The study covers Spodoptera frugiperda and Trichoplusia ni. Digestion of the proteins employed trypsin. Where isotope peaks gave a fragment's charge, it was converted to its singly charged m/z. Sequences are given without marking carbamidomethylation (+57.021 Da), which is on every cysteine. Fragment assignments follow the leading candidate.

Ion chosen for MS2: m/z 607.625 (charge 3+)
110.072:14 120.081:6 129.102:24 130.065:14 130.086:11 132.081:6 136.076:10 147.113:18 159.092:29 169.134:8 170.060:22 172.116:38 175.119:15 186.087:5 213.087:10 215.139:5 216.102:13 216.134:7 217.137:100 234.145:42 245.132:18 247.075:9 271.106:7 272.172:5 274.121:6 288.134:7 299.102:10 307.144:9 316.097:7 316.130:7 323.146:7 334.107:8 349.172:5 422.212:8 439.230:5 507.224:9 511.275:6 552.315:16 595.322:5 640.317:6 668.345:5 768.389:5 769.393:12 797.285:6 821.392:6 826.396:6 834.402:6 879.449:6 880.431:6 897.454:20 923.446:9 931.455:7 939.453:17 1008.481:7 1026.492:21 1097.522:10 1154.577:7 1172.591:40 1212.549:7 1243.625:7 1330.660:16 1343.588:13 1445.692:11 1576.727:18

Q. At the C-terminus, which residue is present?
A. Lysine, K.

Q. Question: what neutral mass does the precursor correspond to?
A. In daltons, 1819.853, from (m/z − 1.00728) × 3.

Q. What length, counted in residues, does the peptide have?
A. Length: 16 residues.

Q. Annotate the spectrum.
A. 147.11 [y1]; 234.15 [y2]; 349.17 [y3]; 1172.59 [y10]; 1243.63 [y11]; 1330.66 [y12]; 1445.69 [y13]; 1576.73 [y14]; 245.13 [b2]; 129.10 [y1-H2O]; 130.09 [y1-NH3]; 216.13 [y2-H2O]; 1154.58 [y10-H2O]; 1097.52 [b10-H2O]; 1212.55 [b11-H2O]; 217.14 [a2]; 316.10 [internal MDS-H2O]; 334.11 [internal MDS]

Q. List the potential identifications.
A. MIMDSAPVNRDELDSK
Certainty: almost certain, 99%